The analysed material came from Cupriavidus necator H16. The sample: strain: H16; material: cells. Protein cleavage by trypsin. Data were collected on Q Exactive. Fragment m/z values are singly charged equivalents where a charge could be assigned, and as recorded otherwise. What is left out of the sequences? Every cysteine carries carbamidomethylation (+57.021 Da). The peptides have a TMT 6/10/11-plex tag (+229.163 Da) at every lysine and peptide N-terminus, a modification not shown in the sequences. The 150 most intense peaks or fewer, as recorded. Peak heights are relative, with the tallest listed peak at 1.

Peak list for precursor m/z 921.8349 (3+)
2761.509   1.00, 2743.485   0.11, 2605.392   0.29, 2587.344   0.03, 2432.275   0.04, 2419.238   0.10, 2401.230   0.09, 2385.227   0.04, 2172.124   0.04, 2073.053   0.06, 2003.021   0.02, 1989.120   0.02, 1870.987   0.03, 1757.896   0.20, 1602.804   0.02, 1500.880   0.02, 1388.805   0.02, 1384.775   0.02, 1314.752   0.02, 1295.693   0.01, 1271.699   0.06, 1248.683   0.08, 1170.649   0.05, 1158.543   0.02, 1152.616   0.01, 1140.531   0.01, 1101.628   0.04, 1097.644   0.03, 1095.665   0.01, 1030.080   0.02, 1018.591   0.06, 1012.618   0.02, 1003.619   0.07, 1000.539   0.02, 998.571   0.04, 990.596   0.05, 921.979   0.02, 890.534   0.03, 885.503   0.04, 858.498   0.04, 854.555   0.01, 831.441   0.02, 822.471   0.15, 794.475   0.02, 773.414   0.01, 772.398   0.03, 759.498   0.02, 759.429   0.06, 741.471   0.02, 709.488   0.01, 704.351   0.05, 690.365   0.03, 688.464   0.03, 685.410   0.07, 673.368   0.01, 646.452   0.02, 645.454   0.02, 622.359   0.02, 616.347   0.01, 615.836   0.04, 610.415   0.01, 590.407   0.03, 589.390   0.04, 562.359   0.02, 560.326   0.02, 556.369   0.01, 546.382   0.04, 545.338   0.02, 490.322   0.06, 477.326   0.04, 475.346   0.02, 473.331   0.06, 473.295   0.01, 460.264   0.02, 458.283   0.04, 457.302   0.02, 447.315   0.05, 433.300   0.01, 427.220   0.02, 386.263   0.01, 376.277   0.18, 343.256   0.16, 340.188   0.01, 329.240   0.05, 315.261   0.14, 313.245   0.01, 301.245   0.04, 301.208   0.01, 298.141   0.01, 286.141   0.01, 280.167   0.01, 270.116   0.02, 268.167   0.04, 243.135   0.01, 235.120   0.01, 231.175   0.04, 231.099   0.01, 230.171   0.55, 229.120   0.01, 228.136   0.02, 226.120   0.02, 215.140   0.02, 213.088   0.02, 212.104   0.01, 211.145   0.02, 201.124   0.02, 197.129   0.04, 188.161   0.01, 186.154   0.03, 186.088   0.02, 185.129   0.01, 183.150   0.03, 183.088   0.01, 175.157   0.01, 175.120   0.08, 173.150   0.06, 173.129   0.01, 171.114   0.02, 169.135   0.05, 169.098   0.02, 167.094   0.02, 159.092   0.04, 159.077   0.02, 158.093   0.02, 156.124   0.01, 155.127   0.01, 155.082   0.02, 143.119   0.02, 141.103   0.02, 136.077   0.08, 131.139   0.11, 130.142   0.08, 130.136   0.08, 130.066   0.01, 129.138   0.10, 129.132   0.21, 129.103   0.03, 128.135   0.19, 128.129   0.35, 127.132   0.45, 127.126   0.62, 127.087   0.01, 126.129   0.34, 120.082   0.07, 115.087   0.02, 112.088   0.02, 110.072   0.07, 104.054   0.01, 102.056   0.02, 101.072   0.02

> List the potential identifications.
1. VQVEHPVTEMITGIDIVQEQIR | near certain

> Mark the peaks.
- 101.072: Imm-Q
- 102.056: Imm-E
- 104.054: Imm-M
- 110.072: Imm-H
- 112.088: Imm-R-NH3
- 126.129: reporter
- 127.126: reporter
- 127.132: reporter
- 128.129: reporter
- 128.135: reporter
- 129.132: reporter
- 129.138: reporter
- 130.136: reporter
- 130.142: reporter
- 131.139: reporter
- 158.093: y1-NH3
- 175.120: y1
- 230.171: whole tag
- 231.175: whole tag isotope
- 301.245: a1
- 329.240: b1
- 457.302: b2
- 460.264: b6++
- 556.369: b3
- 560.326: b8++
- 615.836: b9-H2O++
- 673.368: y5
- 685.410: b4
- 690.365: b10++
- 794.475: a5
- 822.471: b5
- 990.596: a7
- 1000.539: y8
- 1018.591: b7
- 1101.628: b8-H2O
- 1170.649: y10
- 1248.683: b9
- 1271.699: y11
- 1384.775: y12